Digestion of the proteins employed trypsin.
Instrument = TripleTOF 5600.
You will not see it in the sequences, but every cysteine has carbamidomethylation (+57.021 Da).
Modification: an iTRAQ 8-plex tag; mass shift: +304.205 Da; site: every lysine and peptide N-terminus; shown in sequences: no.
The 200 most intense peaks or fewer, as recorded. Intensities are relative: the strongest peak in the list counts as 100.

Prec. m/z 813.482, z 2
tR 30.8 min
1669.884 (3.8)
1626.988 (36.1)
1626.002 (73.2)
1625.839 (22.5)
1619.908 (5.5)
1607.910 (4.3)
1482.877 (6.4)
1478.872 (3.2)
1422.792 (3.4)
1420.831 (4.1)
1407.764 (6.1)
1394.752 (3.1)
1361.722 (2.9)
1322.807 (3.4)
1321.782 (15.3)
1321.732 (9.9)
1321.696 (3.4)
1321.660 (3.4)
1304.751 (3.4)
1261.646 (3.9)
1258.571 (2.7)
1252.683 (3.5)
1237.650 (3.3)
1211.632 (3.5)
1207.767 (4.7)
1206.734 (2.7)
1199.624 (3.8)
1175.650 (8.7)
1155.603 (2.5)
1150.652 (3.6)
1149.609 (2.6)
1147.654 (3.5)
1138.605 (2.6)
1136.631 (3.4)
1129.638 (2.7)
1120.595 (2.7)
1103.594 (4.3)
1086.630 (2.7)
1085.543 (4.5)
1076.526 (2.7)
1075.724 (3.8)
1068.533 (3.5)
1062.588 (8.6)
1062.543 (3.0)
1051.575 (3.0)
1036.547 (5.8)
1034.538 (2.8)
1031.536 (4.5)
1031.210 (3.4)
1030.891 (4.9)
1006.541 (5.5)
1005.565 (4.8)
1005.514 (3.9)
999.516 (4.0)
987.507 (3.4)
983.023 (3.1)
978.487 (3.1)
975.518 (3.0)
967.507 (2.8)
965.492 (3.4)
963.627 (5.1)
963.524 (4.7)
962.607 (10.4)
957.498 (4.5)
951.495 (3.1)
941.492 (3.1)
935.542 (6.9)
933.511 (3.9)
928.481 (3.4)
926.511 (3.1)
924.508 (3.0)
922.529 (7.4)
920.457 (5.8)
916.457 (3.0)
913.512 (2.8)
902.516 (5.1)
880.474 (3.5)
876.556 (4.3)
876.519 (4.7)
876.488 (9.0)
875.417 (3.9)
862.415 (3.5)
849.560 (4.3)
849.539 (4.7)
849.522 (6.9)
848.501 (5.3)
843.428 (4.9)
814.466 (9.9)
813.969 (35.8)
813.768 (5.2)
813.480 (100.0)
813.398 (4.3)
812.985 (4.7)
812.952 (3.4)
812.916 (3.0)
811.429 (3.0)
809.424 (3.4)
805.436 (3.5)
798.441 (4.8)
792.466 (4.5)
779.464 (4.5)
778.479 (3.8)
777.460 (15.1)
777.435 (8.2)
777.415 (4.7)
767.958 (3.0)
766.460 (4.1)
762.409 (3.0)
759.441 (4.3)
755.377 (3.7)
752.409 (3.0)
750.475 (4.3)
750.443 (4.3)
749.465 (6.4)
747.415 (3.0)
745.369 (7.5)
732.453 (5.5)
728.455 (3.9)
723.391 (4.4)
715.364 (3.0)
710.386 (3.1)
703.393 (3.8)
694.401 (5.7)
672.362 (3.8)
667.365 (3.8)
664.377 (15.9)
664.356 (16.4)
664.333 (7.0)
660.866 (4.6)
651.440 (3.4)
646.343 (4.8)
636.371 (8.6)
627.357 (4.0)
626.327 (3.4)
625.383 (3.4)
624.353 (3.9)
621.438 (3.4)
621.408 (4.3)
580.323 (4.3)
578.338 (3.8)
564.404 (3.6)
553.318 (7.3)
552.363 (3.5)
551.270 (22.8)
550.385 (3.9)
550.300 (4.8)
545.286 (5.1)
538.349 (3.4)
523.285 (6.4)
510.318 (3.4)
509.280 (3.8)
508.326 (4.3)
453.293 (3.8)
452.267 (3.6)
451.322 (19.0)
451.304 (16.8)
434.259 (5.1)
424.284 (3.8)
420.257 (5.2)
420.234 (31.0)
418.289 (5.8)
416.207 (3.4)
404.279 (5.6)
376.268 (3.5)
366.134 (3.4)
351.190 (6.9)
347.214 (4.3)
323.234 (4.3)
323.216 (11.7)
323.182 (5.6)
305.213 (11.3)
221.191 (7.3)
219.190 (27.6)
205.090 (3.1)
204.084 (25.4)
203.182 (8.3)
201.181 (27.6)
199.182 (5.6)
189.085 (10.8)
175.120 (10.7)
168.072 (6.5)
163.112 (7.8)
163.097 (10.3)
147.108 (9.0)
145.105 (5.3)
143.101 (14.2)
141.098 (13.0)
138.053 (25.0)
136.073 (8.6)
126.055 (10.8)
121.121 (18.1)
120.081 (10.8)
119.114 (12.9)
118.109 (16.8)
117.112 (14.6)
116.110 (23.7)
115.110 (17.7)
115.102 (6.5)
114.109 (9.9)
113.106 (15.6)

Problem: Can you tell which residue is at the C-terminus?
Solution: It is lysine (K).

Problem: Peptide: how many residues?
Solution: Peptide length = 9 residues.

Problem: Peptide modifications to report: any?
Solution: No modification to report.

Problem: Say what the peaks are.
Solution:
113.106,reporter ion
114.109,reporter ion
115.102,reporter ion
115.110,reporter ion
116.110,reporter ion
117.112,reporter ion
118.109,reporter ion
119.114,reporter ion
121.121,reporter ion
305.213,whole tag
420.234,b1
451.322,y1
523.285,a2
538.349,y7^2
551.270,b2
564.404,y2
621.438,y3
636.371,a3
646.343,b3-H2O
664.356,b3
732.453,y4-H2O
759.441,b4-H2O
777.460,b4
849.539,y5
876.519,b5
962.607,y6
1005.565,b6
1062.588,b7
1075.724,y7
1175.650,b8
1206.734,y8

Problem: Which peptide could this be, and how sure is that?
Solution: DMIIVEGLK
Chance of being right: 0.90